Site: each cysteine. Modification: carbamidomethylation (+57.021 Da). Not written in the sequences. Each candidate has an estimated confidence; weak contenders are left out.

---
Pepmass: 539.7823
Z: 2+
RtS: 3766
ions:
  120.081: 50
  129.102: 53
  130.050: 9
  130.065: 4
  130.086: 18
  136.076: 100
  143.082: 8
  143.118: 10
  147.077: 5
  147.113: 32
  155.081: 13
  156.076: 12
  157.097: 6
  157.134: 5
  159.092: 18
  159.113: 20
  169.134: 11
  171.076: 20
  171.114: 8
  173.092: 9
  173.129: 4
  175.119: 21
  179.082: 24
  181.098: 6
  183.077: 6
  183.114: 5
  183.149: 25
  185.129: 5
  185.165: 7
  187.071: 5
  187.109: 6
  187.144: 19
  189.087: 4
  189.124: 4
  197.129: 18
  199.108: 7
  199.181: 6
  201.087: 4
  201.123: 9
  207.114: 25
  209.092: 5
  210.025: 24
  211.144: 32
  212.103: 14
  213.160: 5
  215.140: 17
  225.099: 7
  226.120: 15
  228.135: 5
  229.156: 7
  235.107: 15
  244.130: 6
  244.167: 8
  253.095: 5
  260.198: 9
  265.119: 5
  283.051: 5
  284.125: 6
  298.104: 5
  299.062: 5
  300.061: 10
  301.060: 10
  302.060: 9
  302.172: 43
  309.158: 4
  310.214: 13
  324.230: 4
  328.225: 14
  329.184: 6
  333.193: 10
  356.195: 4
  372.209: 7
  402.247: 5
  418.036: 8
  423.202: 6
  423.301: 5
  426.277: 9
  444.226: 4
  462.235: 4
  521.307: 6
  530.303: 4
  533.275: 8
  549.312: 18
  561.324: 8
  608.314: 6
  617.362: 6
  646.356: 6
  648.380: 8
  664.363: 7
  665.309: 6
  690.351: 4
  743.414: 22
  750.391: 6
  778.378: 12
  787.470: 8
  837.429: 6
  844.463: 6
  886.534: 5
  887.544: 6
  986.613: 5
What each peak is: {"y1": 147.113, "y2": 333.193, "y3": 462.235, "y4": 533.275, "y5": 646.356, "y6": 743.414, "y6++": 372.209, "y7": 844.463, "b2": 235.107, "y1-H2O": 129.102, "y1-NH3": 130.086, "y3-H2O": 444.226, "a2": 207.114, "immonium Y": 136.076, "immonium W": 159.092}
Peptide candidates:
  AYTPLAEWK 99%
Mods: none | Calculated monoisotopic mass: 1077.5495 Da | Intensity explained: 28% | Backbone bonds with an ion: 7 of 8 | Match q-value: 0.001

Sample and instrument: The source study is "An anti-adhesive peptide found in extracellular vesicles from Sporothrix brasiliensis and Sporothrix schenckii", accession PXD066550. The sample was obtained from Sporothrix sp. Digestion of the proteins employed trypsin. How were the spectra acquired? On Orbitrap Exploris 480, using HCD.